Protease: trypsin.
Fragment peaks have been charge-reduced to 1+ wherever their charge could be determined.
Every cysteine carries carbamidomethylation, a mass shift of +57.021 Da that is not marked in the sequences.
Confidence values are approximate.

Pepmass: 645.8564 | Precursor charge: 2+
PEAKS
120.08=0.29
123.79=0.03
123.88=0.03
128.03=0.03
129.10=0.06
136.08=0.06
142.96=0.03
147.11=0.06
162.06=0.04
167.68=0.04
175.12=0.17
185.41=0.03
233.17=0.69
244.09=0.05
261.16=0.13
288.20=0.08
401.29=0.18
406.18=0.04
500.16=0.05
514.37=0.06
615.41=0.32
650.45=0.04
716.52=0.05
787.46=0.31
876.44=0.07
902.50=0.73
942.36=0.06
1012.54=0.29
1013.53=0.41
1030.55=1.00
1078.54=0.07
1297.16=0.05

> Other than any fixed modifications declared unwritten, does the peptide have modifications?
No reportable modification.

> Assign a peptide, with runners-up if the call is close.
FIQDGDTIILR [0.99]

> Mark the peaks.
{"120.08": "immonium F", "175.12": "y1", "233.17": "a2", "244.09": "int QD", "261.16": "b2", "288.20": "y2", "401.29": "y3", "514.37": "y4", "615.41": "y5", "787.46": "y7", "902.50": "y8", "1012.54": "y9-H2O", "1013.53": "y9-NH3", "1030.55": "y9"}

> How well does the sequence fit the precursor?
Expected m/z 645.8563; deviation +0.2 ppm.